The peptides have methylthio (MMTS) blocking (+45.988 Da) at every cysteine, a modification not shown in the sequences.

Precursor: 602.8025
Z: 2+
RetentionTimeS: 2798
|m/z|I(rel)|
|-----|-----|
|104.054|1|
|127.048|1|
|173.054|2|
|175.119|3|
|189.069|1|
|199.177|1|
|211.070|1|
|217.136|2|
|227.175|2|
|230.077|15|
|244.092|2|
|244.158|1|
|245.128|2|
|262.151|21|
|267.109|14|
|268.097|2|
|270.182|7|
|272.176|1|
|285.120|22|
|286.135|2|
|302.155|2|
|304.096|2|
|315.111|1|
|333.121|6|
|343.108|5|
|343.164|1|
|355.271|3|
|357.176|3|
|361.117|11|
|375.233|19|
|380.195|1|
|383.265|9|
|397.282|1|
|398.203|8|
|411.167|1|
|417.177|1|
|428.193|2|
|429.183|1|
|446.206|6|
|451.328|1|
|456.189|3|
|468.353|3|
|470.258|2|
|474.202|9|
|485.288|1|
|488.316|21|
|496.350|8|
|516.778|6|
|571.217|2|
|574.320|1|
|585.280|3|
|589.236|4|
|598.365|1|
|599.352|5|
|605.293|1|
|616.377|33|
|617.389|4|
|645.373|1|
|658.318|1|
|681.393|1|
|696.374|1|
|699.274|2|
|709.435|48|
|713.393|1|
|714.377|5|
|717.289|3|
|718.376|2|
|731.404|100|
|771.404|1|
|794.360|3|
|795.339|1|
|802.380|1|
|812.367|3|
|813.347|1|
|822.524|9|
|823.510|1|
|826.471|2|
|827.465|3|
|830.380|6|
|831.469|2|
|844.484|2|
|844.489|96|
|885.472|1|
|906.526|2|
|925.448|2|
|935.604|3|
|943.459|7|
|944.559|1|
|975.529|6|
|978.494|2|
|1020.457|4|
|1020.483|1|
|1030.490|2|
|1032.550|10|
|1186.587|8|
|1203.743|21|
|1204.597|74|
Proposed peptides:
  GDGMLDQLLSR, confident, 99%
PTMs: none; Molecular formula: C49H85N15O18S; Monoisotopic mass: 1203.5918 Da; Mass error: -1.1 ppm; Cleavages seen: 9 of 10; Species: Trypanosoma brucei; Residues whose order the peaks leave open: G1-D2
Matched peaks:
175.119: y1
262.151: y2
375.233: y3
488.316: y4
616.377: y5
731.404: y6
844.489: y7
975.529: y8
1032.550: y9
516.778: y9^2
173.054: b2
230.077: b3
361.117: b4
474.202: b5
717.289: b7
830.380: b8
943.459: b9
1030.490: b10
598.365: y5-H2O
599.352: y5-NH3
713.393: y6-H2O
714.377: y6-NH3
826.471: y7-H2O
827.465: y7-NH3
343.108: b4-H2O
456.189: b5-H2O
571.217: b6-H2O
699.274: b7-H2O
812.367: b8-H2O
813.347: b8-NH3
925.448: b9-H2O
333.121: a4
446.206: a5
802.380: a8
1204.597: prec
189.069: int(GM)
199.177: int(LL-CO)
217.136: int(ML-CO)
227.175: int(LL)
244.092: int(DQ)
245.128: int(ML)
302.155: int(GML)
304.096: int(DGM)
357.176: int(LDQ)
417.177: int(DGML)
470.258: int(LDQL)
104.054: Imm-M
617.389: y5+i

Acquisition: The material is from Trypanosoma brucei. Experimental condition: genotype: PIH1D1 RNAi knockdown. The digest was prepared with trypsin. What were the spectra measured on? TripleTOF 5600.